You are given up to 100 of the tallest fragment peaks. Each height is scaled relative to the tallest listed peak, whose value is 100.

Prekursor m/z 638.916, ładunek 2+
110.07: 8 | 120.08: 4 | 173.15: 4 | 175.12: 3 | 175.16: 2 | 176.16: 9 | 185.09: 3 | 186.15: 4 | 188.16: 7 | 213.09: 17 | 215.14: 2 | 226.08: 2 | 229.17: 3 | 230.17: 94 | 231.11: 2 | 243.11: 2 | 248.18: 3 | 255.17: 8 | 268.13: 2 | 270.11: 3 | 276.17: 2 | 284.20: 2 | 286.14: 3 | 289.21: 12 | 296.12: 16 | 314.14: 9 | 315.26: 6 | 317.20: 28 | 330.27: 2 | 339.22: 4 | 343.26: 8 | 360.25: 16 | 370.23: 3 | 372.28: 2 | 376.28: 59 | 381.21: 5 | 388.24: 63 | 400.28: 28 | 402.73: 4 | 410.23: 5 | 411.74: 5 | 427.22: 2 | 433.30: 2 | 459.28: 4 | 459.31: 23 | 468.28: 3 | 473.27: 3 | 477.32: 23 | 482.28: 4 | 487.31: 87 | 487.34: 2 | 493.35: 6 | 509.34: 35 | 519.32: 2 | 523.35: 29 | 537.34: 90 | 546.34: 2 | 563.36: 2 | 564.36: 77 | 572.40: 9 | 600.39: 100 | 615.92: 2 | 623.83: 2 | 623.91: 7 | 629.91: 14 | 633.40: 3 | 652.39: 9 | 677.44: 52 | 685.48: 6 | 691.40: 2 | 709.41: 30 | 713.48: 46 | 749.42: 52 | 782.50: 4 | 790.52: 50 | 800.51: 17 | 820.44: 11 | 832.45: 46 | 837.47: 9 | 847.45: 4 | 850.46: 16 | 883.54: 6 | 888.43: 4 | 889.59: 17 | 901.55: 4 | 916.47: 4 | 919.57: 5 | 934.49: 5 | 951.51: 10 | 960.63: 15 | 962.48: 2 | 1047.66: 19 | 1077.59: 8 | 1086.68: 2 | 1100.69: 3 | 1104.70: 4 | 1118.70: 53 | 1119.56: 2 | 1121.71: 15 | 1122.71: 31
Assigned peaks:
whole tag 230.17
internal AVL 284.20
a1 289.21
b1 317.20
a2 360.25
b2-H2O 370.23
y1 376.28
b2 388.24
a3 459.31
y2 477.32
b3 487.31
y3-H2O 546.34
y3 564.36
a4 572.40
b4 600.39
precursor-H2O++ 629.91
y4 677.44
a5 685.48
b5 713.48
b6-H2O 782.50
y5 790.52
b6 800.51
b7-H2O 883.54
y6 889.59
b7 901.55
y7 960.63
Assignment: (+229.16)-SAVLISTK(+229.16) (very high, 99%)
Modifications: a TMT 6/10/11-plex tag on the N-terminus and a TMT 6/10/11-plex tag on K8
Chemical formula: C52[13C]8H107N11[15N]2O16
Matched intensity: 53%
Backbone bonds with an ion: 7 of 7
Neutral mass: 1275.817 Da
Order taken from the database: none

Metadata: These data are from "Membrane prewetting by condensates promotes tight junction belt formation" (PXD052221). Organism(s): Canis lupus familiaris. Experimental condition: strain: MDCK-II. The peptides result from digestion with trypsin. Source instrument: Orbitrap Fusion Lumos.